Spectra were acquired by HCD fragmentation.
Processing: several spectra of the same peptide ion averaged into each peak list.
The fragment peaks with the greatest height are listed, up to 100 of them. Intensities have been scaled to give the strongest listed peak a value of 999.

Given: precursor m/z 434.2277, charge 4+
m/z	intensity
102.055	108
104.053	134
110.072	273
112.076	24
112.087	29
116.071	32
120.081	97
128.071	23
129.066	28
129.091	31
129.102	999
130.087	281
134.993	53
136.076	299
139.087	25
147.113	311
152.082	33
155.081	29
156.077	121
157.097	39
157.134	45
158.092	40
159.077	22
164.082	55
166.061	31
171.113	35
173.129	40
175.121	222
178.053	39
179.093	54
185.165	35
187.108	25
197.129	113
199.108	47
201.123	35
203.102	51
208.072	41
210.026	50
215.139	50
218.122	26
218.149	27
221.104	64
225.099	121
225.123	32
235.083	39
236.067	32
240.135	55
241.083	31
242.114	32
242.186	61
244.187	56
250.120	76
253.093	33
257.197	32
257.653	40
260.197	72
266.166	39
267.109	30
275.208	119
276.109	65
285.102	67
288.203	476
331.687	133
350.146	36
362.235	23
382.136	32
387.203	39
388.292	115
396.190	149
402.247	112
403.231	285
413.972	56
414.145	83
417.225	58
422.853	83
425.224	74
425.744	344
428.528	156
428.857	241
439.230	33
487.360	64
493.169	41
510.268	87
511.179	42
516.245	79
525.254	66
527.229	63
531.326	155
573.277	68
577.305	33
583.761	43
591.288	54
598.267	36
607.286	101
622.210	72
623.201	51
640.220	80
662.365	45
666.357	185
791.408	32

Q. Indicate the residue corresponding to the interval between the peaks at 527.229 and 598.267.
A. For a gap of 71.038, the match is alanine (A), with residue mass 71.037.

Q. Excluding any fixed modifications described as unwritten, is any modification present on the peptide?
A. Yes, the peptide has oxidation on M1.

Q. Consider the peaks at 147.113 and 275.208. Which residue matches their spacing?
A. The residue mass of lysine (K) is 128.095, which matches the gap of 128.095.

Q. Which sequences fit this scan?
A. M(ox)HELAEKNYDVIKK (99%)

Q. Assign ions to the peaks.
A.
* 102.055 = Imm-E
* 104.053 = Imm-M
* 110.072 = Imm-H
* 129.102 = y1-H2O
* 130.087 = y1-NH3
* 136.076 = Imm-Y
* 147.113 = y1
* 221.104 = b2-CH4SO
* 244.187 = y4(2+)
* 257.197 = y2-H2O
* 275.208 = y2
* 285.102 = b2
* 350.146 = b3-CH4SO
* 388.292 = y3
* 403.231 = y10(3+)
* 414.145 = b3
* 487.360 = y4
* 527.229 = b4
* 598.267 = b5
* 791.408 = b7-CH4SO